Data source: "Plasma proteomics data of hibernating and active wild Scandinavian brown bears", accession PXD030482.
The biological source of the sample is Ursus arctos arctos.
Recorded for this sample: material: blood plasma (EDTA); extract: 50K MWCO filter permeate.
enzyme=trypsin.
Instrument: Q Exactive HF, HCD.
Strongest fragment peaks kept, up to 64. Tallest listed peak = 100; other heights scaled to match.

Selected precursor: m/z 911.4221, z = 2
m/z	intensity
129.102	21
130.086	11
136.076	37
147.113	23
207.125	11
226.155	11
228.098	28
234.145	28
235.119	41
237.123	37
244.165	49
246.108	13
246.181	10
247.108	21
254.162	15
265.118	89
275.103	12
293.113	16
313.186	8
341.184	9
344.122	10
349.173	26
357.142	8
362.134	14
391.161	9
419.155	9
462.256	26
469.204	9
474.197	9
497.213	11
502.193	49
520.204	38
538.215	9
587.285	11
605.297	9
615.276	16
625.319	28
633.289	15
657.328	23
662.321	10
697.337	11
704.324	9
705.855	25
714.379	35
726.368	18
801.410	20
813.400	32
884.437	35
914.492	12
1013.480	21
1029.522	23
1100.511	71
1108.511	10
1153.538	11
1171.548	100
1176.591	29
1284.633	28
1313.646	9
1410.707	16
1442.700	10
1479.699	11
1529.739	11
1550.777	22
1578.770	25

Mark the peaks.
* 147.113 = y1
* 234.145 = y2
* 349.173 = y3
* 462.256 = y4
* 625.319 = y5
* 726.368 = y6
* 813.400 = y7
* 884.437 = y8
* 1013.480 = y9
* 1100.511 = y10
* 1171.548 = y11
* 1284.633 = y12
* 1442.700 = y14
* 1529.739 = y15
* 293.113 = b2
* 538.215 = b5
* 129.102 = y1-H2O
* 130.086 = y1-NH3
* 1153.538 = y11-H2O
* 275.103 = b2-H2O
* 362.134 = b3-H2O
* 419.155 = b4-H2O
* 520.204 = b5-H2O
* 633.289 = b6-H2O
* 704.324 = b7-H2O
* 265.118 = a2
* 228.098 = internal-SGT-H2O
* 246.108 = internal-SGT
* 136.076 = Imm-Y

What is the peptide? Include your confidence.
- EYSGTIASEASTYLN(deam)SK (99%)

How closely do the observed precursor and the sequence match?
By calculation the m/z is 911.4231, which means an error of -1.1 ppm.

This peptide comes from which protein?
Apolipoprotein B (APOB, A0A452SJS0, Ursus americanus), residues 3372 to 3388 (not unique: other genes encoding it, 1).